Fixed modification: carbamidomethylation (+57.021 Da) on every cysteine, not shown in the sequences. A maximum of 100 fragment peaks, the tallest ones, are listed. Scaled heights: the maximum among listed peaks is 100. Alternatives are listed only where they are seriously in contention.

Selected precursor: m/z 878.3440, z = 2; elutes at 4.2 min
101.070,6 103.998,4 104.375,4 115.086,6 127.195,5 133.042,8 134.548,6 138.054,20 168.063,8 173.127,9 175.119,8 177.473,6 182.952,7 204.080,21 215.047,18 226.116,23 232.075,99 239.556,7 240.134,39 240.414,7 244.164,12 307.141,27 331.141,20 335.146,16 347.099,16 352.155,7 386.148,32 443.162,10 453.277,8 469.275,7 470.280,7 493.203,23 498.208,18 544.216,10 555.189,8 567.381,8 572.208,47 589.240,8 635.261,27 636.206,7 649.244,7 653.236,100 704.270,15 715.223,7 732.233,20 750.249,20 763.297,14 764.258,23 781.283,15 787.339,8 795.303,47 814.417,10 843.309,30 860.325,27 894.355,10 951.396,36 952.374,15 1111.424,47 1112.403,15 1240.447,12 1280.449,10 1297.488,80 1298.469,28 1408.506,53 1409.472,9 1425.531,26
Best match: ACVQGECGVCHYCR - 99%
Monoisotopic mass: 1754.6746 Da
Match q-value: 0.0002
Order taken from the database: A1-C2
Peak annotations:
imm. Q 101.07
imm. C(cam) 133.04
y1+ 175.12
a2+ 204.08
b2+ 232.08
b3+ 331.14
y2+ 335.15
GEC internal 347.10
y3+ 498.21
y4+ 635.26
y10++ 649.24
y11-H2O++ 704.27
y5+ 795.30
y6+ 894.36
y7+ 951.40
y8+ 1111.42
y9+ 1240.45
y10-NH3+ 1280.45
y10+ 1297.49
y11-NH3+ 1408.51
y11+ 1425.53

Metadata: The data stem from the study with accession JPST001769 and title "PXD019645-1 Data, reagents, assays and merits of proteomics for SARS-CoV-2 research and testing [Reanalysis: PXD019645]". Enzymatic digestion was performed using trypsin. Tandem mass spectra were obtained on Orbitrap Fusion Lumos.